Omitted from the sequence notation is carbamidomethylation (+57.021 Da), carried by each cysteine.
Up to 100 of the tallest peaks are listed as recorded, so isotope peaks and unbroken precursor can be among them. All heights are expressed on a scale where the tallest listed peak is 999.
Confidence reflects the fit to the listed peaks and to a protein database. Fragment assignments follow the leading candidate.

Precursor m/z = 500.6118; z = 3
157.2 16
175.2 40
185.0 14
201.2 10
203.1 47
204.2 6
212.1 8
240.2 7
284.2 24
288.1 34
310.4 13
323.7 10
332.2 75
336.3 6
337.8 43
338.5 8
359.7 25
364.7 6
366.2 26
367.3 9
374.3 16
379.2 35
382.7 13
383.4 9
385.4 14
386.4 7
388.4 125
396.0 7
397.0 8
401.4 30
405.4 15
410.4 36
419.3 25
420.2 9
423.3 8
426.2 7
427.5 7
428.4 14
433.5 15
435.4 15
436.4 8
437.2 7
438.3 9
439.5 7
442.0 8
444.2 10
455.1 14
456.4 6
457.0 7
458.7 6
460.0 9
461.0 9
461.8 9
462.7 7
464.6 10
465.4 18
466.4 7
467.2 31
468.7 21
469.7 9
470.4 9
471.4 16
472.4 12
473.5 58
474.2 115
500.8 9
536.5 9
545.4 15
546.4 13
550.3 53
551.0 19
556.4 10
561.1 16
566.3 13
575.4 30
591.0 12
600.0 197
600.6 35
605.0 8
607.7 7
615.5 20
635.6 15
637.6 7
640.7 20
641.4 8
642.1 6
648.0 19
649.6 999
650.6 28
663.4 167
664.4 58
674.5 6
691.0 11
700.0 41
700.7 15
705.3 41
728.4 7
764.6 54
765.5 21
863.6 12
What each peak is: 649.6: y12++, 600.0: y11++, 663.4: y6+, 664.4: y6+ M+1, 764.6: y7+, 550.3: y10++, 203.1: b2+, 700.0: y13++, 175.2: a2+, 401.4: b4+, 419.3: b8++, 765.5: y7+ M+1
Peptide call: TTVVVHVTPSFQGK
How sure: 99%
Mods: none
Chemical formula: C68H110N18O20
Mass error: -0.5 ppm
Explained intensity: 53%
Cleavages seen: 6 of 13
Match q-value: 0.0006
Measured neutral mass: 1498.814 Da
Residues whose order the peaks leave open: V5-V7, P9-K14

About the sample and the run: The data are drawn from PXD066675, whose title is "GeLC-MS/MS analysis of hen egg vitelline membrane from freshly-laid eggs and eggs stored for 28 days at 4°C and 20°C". Source organism: Gallus gallus. Recorded for this sample: strain: Lohmann Tradition laying hens; material: egg vitelline membrane; time: 28 days storage; treatment: storage at 4 °C. The digestion used trypsin. The mass spectrometer used for acquisition was LTQ Orbitrap Velos. Fragment m/z values are accurate only to about 0.5.